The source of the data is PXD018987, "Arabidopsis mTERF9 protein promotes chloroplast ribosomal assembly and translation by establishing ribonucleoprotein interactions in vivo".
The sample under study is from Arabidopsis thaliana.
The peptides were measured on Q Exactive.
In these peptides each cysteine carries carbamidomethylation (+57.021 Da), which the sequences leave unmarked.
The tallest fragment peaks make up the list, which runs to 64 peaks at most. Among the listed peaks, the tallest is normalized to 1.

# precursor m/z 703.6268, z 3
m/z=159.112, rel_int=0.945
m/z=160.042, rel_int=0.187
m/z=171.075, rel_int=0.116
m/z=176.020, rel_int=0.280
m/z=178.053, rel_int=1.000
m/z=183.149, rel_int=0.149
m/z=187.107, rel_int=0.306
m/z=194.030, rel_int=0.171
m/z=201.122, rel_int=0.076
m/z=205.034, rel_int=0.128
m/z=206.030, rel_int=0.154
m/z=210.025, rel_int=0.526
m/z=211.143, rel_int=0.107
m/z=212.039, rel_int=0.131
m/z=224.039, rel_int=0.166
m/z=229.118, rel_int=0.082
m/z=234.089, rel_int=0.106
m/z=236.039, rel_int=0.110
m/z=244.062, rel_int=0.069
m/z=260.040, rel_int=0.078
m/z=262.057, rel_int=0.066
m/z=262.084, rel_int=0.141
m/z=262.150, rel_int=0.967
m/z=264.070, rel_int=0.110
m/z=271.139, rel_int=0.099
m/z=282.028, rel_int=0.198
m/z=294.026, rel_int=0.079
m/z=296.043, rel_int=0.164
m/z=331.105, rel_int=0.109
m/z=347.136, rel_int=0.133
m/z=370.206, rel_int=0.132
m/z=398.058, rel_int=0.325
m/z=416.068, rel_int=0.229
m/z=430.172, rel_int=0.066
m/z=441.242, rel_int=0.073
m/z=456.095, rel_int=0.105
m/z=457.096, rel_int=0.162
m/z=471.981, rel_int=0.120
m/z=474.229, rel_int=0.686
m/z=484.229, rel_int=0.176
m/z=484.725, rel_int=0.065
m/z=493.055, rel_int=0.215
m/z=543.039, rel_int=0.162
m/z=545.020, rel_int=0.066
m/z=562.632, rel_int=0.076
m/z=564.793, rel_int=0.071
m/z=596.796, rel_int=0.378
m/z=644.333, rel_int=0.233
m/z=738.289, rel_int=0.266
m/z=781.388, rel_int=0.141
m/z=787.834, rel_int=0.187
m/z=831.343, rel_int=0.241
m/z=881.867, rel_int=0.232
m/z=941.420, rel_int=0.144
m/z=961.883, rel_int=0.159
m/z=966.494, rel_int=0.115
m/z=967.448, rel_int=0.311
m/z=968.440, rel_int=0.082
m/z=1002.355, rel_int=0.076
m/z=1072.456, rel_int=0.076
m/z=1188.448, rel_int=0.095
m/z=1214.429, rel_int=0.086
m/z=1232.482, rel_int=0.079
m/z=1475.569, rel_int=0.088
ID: SVCTSVNECMCHGIPDSR
Match probability: 99%
Lower-ranked matches: none close
Modified residues: only the fixed ones | Error: +2.0 ppm | Share of listed intensity explained: 39% | Backbone bonds with an ion: 12 of 17 | Species: Arabidopsis thaliana | Measured neutral mass: 2107.859 Da | Residues the ladder does not order: S1-V2, N7-E8, G13-I14, P15-D16, S17-R18
Identified fragments: a2 159.112 | b2 187.107 | y2 262.150 | b3 347.136 | b4-H2O 430.172 | y4 474.229 | y6 644.333 | y12 2+ 738.289 | y7 781.388 | y13 2+ 787.834 | y14 2+ 831.343 | y15 2+ 881.867 | y8 941.420 | y16 2+ 961.883 | y9 1072.456 | y10 1232.482 | y12 1475.569